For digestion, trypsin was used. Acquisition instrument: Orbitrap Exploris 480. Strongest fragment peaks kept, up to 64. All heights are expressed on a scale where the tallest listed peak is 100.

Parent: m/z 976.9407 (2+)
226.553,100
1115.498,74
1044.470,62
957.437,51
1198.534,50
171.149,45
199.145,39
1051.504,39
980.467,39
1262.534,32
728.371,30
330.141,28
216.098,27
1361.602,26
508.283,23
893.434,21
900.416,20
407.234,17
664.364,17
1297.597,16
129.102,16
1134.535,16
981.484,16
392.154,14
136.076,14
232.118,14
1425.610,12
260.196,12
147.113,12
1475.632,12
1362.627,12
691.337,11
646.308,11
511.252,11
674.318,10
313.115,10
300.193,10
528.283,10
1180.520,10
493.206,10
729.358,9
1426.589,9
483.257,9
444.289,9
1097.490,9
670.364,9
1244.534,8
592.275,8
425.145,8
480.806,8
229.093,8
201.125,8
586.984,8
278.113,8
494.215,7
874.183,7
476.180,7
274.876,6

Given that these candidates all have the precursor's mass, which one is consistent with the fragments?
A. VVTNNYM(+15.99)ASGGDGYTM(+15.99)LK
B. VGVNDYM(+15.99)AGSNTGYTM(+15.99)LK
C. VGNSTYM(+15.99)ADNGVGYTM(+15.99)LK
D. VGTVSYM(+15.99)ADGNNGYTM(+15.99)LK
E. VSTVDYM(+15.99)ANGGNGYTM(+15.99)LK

A = VVTNNYM(+15.99)ASGGDGYTM(+15.99)LK. b and y ions matched in the spectrum: 15 for A, 5 for B, 5 for C, 5 for D and 5 for E.

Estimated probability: 99%
Fragment matches:
- 1115.50: y11
- 1044.47: y10
- 957.44: y9
- 171.15: a2
- 199.15: b2
- 1051.50: y11-CH4SO
- 980.47: y10-CH4SO
- 1262.53: y12
- 728.37: y6
- 330.14: TNN internal
- 216.10: TN internal
- 1361.60: y13-CH4SO
- 508.28: y4
- 893.43: y9-CH4SO
- 900.42: y8
- 407.23: y3
- 664.36: y6-CH4SO
- 129.10: y1-H2O
- 136.08: imm. Y
- 1425.61: y13
- 260.20: y2
- 147.11: y1
- 691.34: b6
- 511.25: b5-NH3
- 674.32: b6-NH3
- 300.19: b3
- 528.28: b5
- 493.21: TNNY internal
- 1097.49: y11-H2O
- 1244.53: y12-H2O
- 229.09: NN internal
- 201.13: VT internal
- 278.11: NY internal